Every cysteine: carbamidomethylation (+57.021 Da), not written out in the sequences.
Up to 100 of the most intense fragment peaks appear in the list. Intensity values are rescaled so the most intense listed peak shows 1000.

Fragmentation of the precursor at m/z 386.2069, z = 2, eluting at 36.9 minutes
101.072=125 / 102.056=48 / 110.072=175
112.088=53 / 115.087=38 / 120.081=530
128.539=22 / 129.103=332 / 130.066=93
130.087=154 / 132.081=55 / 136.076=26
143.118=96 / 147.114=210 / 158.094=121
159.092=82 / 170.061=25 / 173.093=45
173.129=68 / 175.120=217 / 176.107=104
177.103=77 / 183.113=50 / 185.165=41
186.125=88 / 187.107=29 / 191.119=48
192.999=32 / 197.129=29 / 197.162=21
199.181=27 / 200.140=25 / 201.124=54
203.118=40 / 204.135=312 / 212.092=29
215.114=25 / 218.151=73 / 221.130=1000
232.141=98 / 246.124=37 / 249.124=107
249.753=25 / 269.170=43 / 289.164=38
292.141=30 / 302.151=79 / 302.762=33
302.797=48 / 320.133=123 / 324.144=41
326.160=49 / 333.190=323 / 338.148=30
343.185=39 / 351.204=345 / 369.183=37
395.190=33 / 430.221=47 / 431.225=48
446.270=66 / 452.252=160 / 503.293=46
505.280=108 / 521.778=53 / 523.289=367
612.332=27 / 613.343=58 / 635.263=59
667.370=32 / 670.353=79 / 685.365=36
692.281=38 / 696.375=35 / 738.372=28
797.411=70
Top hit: TFATFGK (prob. 99%)
Theoretical neutral mass: 770.3963 Da
Share of listed intensity explained: 52%
Backbone bonds with an ion: 6 of 6
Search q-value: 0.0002
Precursor neutral mass: 770.399 Da
Stretches of unproven order: none
Labelled peaks: y1 = 147.11, y2 = 204.14, y3 = 351.20, y4 = 452.25, y5 = 523.29, y6 = 670.35, b2 = 249.12, y1-H2O = 129.10, y1-NH3 = 130.09, y2-H2O = 186.13, y2-NH3 = 187.11, y5-H2O = 505.28, b3-H2O = 302.15, a2 = 221.13, AT internal = 173.09, F immonium = 120.08

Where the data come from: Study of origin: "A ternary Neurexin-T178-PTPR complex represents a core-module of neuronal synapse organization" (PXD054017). The study's record names Mus musculus and Rattus norvegicus. Proteolytic enzyme: trypsin. Peptides were fragmented with HCD.